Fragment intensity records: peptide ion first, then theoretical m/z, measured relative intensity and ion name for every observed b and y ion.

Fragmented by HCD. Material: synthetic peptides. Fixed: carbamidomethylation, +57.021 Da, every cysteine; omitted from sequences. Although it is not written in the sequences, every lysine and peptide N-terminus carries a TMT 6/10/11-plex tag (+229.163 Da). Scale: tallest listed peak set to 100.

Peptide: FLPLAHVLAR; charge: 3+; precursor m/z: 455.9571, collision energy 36
175.119 19 y1
246.156 6 y2
298.187 41 y5^2+
333.706 7 y6^2+
359.240 42 y3
377.239 28 b1
438.774 4 y8^2+
454.781 9 b6^2+
458.309 60 y4
490.323 100 b2
495.316 1 y9^2+
504.316 2 b7^2+
587.375 5 b3
595.367 25 y5
596.376 8 b9^2+
666.405 18 y6
700.460 24 b4
771.497 23 b5
779.489 3 y7
876.541 3 y8

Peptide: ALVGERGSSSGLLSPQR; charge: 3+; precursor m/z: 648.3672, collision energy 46
175.119 100 y1
301.207 74 b1
303.178 6 y2
400.230 50 y3
414.291 83 b2
428.266 10 b6^2+
456.777 2 b7^2+
487.262 41 y4
500.293 2 b8^2+
513.360 53 b3
543.809 4 b9^2+
570.381 35 b4
587.325 4 b10^2+
600.346 23 y5
615.836 67 b11^2+
622.839 9 y12^2+
672.378 41 b12^2+
699.424 26 b5
713.430 9 y6
715.871 3 y14^2+
728.920 13 b13^2+
765.405 3 y15^2+
770.452 18 y7
772.436 7 b14^2+
821.947 2 y16^2+
857.484 20 y8
944.516 11 y9
1031.548 7 y10
1088.569 20 y11
1230.664 5 b11
1343.748 5 b12

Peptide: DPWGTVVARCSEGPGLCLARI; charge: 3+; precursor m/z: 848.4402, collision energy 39
288.203 4 y2
345.197 100 b1
359.240 5 y3
472.324 4 y4
606.340 5 b9^2+
628.329 7 b3
632.355 4 y5
685.351 13 b4
686.356 4 b10^2+
745.439 3 y6
780.393 14 y14^2+
786.398 22 b5
794.393 12 b12^2+
822.904 9 b13^2+
885.467 12 b6
899.513 6 y8
899.941 20 b15^2+
956.535 25 y9
958.496 8 y18^2+
984.535 7 b7
1051.535 3 y19^2+
1055.572 6 b8
1085.577 4 y10
1093.040 4 b18^2+
1100.062 63 y20^2+
1172.609 5 y11
1332.640 5 y12